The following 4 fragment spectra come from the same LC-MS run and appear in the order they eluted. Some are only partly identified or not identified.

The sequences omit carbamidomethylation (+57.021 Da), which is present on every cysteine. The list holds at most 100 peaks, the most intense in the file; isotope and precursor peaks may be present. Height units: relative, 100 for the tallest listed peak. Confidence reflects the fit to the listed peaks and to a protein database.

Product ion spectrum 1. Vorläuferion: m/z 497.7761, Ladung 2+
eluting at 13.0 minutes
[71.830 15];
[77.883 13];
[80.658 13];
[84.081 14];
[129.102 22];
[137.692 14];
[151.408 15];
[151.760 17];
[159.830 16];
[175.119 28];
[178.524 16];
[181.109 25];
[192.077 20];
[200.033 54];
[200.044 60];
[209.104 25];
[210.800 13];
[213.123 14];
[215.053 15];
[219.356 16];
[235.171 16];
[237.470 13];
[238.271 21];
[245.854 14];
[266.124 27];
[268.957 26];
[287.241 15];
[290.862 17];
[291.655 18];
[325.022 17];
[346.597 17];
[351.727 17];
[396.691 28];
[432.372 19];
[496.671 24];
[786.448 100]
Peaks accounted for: 786.45 y7; 175.12 y1; 266.12 b3; 181.11 a2; 209.10 b2; 84.08 Imm-K-NH3
Peptide candidates: {"AHGISPEKR": "moderate, 80%", "none of these": "very low, 20%"}

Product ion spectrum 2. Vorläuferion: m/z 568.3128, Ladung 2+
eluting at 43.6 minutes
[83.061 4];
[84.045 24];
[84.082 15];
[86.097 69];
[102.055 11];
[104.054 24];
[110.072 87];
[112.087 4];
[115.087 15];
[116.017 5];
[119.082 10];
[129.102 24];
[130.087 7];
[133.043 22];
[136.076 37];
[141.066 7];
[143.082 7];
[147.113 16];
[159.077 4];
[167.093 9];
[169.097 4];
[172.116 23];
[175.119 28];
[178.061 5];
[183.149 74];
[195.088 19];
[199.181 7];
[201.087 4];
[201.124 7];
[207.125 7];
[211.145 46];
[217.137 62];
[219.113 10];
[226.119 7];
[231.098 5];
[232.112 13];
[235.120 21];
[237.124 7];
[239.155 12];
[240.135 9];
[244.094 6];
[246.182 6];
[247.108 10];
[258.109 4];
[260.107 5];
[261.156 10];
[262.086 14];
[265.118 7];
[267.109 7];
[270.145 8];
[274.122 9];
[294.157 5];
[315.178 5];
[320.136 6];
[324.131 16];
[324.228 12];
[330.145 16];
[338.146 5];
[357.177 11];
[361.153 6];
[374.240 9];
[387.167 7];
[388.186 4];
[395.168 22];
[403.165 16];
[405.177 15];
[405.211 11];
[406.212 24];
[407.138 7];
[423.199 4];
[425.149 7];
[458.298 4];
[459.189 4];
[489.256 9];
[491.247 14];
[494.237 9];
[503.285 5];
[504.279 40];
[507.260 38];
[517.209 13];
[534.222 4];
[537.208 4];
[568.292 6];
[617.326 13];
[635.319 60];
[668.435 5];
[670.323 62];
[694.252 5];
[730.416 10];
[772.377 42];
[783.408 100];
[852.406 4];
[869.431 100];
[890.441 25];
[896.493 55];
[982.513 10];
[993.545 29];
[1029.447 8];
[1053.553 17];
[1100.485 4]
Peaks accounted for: 783.41 y6; 86.10 Imm-L/I; 670.32 y5; 896.49 y7; 507.26 y4; 136.08 Imm-Y; 993.55 y8; 890.44 b8; 129.10 y1-H2O; 406.21 y3; 133.04 Imm-C(cam); 147.11 y1; 115.09 a2; 84.08 Imm-K-NH3; 324.23 PLL internal; 730.42 b7; 240.14 b3; 130.09 y1-NH3; 425.15 YTC internal; 407.14 YTC-H2O internal; 143.08 b2; 361.15 TCV internal; 246.18 y2
Peptide candidates: {"AAPLLYTCVK": "very high, 99%"}
Monoisotopic mass: 1134.6107 Da; Bonds covered: 8 of 9

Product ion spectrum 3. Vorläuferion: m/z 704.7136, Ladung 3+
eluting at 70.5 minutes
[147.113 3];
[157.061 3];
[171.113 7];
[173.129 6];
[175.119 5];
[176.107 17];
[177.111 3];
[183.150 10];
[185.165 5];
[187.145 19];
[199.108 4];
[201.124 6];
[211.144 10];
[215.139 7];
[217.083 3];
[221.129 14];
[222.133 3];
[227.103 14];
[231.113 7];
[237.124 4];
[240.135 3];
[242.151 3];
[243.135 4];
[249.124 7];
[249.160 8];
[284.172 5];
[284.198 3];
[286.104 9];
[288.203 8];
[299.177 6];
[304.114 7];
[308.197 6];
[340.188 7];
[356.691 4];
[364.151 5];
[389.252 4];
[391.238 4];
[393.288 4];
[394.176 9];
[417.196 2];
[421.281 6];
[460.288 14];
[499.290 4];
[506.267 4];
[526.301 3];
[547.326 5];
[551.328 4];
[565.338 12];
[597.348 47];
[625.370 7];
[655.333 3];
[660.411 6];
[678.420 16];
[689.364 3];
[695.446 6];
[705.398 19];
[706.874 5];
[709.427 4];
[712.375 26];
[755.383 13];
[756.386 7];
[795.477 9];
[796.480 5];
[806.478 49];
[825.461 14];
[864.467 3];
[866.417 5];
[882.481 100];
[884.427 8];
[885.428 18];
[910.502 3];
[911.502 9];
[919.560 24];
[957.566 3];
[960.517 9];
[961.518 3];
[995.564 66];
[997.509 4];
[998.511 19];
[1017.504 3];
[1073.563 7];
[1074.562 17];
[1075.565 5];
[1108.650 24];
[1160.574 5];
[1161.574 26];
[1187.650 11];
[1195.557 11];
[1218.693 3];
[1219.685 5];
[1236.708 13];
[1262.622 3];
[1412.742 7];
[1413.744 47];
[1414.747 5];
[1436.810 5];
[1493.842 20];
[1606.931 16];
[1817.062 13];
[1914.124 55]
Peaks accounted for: 795.48 y7; 171.11 b2; 625.37 y5; 1073.56 y9; 1412.74 y12; 796.48 y7 isotope; 284.17 y2; 706.87 y12++; 147.11 y1; 284.20 b3; 910.50 y8; 526.30 y4
Peptide candidates: {"GLLSSEIPEIYDGIVEIHK": "high, 90%"}
Monoisotopic mass: 2111.1150 Da; Bonds covered: 10 of 18
Looks chimeric with: ISPPLIGSIQILGIDHAITR/3 at m/z 705.42, with 175.12 y1; 201.12 b2; 389.25 y3; 460.29 y4; 597.35 y5; 678.42 b7; 712.38 y6; 825.46 y7; 882.48 y8; 995.56 y9; 1108.65 y10; 1236.71 y11; 1493.84 y14; 1606.93 y15; 1817.06 y17; 1914.12 y18

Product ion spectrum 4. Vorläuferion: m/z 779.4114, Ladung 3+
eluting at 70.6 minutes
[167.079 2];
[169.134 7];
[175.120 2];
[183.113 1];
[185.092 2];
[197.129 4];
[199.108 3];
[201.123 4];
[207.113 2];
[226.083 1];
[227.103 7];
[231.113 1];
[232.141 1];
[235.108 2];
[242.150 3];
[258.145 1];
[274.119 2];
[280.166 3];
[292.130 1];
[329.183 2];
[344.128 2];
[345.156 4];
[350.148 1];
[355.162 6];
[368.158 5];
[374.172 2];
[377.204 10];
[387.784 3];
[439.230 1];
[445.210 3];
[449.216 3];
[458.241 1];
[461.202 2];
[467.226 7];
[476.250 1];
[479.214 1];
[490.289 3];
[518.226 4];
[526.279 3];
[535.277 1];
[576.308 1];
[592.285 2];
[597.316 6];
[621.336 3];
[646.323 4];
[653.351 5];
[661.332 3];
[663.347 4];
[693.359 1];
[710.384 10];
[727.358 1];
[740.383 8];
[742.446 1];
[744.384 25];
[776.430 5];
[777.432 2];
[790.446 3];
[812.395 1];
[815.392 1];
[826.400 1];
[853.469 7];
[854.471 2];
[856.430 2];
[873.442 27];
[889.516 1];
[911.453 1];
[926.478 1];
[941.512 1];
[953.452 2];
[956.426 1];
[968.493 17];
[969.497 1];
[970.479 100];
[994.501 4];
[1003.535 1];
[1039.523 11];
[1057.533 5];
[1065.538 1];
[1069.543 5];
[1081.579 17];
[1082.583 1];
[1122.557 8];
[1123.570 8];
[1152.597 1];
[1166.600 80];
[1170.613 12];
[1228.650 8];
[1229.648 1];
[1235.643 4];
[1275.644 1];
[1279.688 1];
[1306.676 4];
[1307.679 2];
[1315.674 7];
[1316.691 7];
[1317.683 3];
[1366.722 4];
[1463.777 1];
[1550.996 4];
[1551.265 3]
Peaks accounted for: 970.48 y8; 1166.60 y10; 873.44 b8; 744.38 y6; 1170.61 b11; 1039.52 b10-H2O; 710.38 b7; 227.10 PE internal; 169.13 PV-CO internal; 355.16 PEQ internal; 597.32 y5; 1069.54 y9; 1057.53 b10; 518.23 PEQY internal; 197.13 PV internal; 201.12 SL internal; 199.11 PE-CO internal; 445.21 PEFA internal; 526.28 y4; 953.45 y8-NH3; 856.43 b8-NH3; 185.09 PS internal; 175.12 y1; 374.17 PEF internal; 183.11 SL-H2O internal; 1152.60 b11-H2O; 1279.69 y11; 1463.78 b14; 535.28 y9++; 232.14 y2; 727.36 y6-NH3; 292.13 QY internal; 693.36 b7-NH3
Peptide candidates: {"GAVKPEQYPSLPVPEFAFFGR": "very high, 99%"}
Monoisotopic mass: 2335.2001 Da; Bonds covered: 12 of 20

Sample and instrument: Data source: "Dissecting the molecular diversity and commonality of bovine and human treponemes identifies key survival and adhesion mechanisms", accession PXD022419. Proteolytic enzyme: trypsin. Data acquired on Q Exactive.